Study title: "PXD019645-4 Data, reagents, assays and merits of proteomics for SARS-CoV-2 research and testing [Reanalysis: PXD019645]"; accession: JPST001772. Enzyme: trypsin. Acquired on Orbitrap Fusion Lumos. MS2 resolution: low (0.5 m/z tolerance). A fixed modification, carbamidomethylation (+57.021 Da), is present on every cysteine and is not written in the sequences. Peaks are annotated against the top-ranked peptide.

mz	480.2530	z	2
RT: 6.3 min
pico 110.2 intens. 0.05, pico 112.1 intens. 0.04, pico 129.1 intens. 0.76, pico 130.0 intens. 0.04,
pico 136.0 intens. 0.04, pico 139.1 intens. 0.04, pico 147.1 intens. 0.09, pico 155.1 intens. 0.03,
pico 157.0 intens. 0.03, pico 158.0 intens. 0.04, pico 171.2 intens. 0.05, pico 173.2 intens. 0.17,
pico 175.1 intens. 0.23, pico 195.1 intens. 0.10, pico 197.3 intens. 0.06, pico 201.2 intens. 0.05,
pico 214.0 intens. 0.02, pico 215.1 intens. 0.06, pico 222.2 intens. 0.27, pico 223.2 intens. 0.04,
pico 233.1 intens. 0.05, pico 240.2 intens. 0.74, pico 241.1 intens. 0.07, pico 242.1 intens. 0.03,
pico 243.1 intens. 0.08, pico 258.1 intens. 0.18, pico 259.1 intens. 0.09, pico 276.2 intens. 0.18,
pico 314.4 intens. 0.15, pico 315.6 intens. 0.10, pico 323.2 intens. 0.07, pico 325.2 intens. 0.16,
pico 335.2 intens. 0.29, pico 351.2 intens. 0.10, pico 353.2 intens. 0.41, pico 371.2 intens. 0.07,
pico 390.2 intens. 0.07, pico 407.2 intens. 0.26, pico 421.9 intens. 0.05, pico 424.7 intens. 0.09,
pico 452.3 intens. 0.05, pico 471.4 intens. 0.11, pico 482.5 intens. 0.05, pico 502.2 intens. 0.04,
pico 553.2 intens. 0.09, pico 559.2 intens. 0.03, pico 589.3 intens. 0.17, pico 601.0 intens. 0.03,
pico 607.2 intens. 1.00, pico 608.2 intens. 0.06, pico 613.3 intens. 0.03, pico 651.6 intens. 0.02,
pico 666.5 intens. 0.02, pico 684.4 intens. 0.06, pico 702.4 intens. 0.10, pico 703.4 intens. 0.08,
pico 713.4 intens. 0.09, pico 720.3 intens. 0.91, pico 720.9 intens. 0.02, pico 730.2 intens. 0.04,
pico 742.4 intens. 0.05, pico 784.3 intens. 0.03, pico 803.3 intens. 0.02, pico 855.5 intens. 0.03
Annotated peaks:
| m/z | ion |
|---|---|
| 175.1 | y1 |
| 276.2 | y2 |
| 407.2 | y3 |
| 607.2 | y5 |
| 720.3 | y6 |
| 424.7 | y7(2+) |
| 112.1 | b1 |
| 240.2 | b2 |
| 353.2 | b3 |
| 553.2 | b5 |
| 684.4 | b6 |
| 157.0 | y1-18 |
| 158.0 | y1-17 |
| 258.1 | y2-18 |
| 390.2 | y3-17 |
| 589.3 | y5-18 |
| 702.4 | y6-18 |
| 222.2 | b2-18 |
| 335.2 | b3-18 |
| 325.2 | a3 |
| 471.4 | prec-18(2+) |
| 608.2 | y5+i |
Best candidate: [-17.0265]-QKLEAMTR
Reliability: 99%
Next best: none in contention
Neutral mass: 958.491 Da